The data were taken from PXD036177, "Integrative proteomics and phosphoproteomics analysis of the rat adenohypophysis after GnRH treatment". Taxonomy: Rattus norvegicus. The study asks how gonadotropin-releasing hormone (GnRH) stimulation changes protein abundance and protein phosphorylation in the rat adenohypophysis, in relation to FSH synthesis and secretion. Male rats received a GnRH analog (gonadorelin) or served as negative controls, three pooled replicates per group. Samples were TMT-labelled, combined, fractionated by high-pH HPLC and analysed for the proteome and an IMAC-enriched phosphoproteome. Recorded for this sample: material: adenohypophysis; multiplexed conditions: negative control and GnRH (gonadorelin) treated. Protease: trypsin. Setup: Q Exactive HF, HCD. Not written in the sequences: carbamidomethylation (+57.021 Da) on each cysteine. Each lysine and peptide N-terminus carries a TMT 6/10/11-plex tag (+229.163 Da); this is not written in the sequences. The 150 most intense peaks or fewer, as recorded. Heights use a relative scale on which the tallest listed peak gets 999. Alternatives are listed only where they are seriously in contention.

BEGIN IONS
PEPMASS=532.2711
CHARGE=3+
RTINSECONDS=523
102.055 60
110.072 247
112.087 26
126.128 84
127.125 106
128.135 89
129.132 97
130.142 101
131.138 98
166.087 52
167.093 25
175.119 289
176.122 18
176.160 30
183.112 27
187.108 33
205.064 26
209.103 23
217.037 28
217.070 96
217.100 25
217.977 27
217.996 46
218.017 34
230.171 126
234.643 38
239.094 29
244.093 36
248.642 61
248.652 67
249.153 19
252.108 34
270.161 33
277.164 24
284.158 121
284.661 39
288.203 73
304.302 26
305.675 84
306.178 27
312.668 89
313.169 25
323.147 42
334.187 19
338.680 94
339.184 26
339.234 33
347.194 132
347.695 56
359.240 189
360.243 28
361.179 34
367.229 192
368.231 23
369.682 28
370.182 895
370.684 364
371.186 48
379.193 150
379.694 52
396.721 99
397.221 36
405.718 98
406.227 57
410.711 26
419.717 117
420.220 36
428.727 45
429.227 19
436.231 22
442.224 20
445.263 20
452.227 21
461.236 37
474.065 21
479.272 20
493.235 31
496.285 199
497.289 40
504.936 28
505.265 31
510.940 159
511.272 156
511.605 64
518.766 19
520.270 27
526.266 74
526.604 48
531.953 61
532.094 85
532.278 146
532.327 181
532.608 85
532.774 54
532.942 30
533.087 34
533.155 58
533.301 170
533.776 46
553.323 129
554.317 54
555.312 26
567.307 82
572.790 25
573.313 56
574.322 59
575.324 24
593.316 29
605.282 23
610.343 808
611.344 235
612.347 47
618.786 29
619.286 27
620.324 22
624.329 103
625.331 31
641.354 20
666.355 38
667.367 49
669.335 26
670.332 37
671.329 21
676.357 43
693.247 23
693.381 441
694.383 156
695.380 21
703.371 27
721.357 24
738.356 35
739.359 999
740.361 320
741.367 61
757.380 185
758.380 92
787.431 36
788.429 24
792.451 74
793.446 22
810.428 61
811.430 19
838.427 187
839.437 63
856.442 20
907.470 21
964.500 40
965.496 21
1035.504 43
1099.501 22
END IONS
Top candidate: HEAGDVM[Oxidation]GGHAIR
Confidence in the match: confident, 99%
PTMs: oxidation on M7
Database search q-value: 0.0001
Organism: Rattus norvegicus
Precursor neutral mass: 1593.791 Da
Order not fixed by the main ion series: none
Peak identities: y1 (175.12) | y2 (288.20) | y3 (359.24) | y4^2 (248.65) | y5 (553.32) | y5^2 (277.16) | y6 (610.34) | y6^2 (305.68) | y7 (757.38) | y7^2 (379.19) | y8 (856.44) | y8^2 (428.73) | b1 (367.23) | b2^2 (248.64) | b3 (567.31) | b3^2 (284.16) | b4 (624.33) | b4^2 (312.67) | b5 (739.36) | b5^2 (370.18) | b6 (838.43) | b6^2 (419.72) | b7^2 (493.24) | b9 (1099.50) | b10^2 (618.79) | y4-17 (479.27) | y6-17 (593.32) | y7-64 (693.38) | y7-64^2 (347.19) | y8-64 (792.45) | y9-64 (907.47) | y10-64 (964.50) | b5-18^2 (361.18) | b6-18^2 (410.71) | b9-64 (1035.50) | a1 (339.23) | a6 (810.43) | parent-64^3 (510.94) | parent-18^3 (526.27) | int(M[Oxidation]G) (205.06) | int(HA) (209.10) | int(AGD) (244.09) | int(GGH) (252.11) | int(GGHA) (323.15) | immonium E (102.06) | immonium H (110.07) | immonium R-17 (112.09) | cleaved tag (230.17) | reporter ion (126.13) | reporter ion (127.13) | reporter ion (128.14) | reporter ion (129.13) | reporter ion (130.14) | reporter ion (131.14) | y1+i (176.12) | y4^2+i (249.15) | b3^2+i (284.66) | y6^2+i (306.18) | b4^2+i (313.17) | y7-64^2+i (347.70) | y3+i (360.24) | b1+i (368.23) | b5^2+i (370.68) | b5^2+2i (371.19) | y7^2+i (379.69) | b6^2+i (420.22) | y8^2+i (429.23) | parent-64^3+i (511.27) | parent-64^3+2i (511.61) | parent-18^3+i (526.60) | y6+i (611.34) | y6+2i (612.35) | b10^2+i (619.29) | b4+i (625.33) | y7-64+i (694.38) | y7-64+2i (695.38) | b5+i (740.36) | b5+2i (741.37) | y7+i (758.38) | a6+i (811.43) | b6+i (839.44) | y10-64+i (965.50)